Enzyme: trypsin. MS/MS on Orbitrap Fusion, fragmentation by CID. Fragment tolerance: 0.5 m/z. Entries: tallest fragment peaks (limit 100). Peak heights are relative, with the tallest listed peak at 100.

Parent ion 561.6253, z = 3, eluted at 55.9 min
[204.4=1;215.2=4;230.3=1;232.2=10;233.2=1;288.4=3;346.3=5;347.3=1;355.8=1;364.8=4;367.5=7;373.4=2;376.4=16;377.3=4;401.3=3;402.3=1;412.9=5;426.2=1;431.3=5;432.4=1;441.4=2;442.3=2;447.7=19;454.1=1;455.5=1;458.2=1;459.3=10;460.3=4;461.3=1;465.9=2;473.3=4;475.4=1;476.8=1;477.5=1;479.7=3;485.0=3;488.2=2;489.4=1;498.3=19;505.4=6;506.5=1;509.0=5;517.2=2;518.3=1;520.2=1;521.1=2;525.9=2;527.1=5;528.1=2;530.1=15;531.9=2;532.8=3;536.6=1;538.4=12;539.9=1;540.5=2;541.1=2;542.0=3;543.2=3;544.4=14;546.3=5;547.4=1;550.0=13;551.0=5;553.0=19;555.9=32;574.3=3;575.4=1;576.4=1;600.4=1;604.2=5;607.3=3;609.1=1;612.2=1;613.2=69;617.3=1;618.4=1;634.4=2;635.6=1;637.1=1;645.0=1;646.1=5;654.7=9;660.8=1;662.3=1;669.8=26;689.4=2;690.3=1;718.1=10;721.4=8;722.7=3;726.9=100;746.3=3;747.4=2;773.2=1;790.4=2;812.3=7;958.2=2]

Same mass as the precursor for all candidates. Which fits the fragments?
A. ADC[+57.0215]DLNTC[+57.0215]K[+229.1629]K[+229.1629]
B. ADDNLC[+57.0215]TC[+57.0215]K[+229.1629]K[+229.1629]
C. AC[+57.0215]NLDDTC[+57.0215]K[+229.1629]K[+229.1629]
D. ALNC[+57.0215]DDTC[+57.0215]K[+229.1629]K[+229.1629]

Candidate C: AC[+57.0215]NLDDTC[+57.0215]K[+229.1629]K[+229.1629]. b and y ions with a match: 9 for A, 8 for B, 14 for C and 10 for D.

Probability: 99%
Identified fragments: b2 = 232.2, b3 = 346.3, y1 = 376.4, y1 M+1 = 377.3, y3^2 = 447.7, b4 = 459.3, b4 M+1 = 460.3, y4^2 = 498.3, y9^3 = 538.4, b5 = 574.3, b5 M+1 = 575.4, y6^2 = 613.2, b9^2 = 654.7, y7^2 = 669.8, b6 = 689.4, b6 M+1 = 690.3, y8^2 = 726.9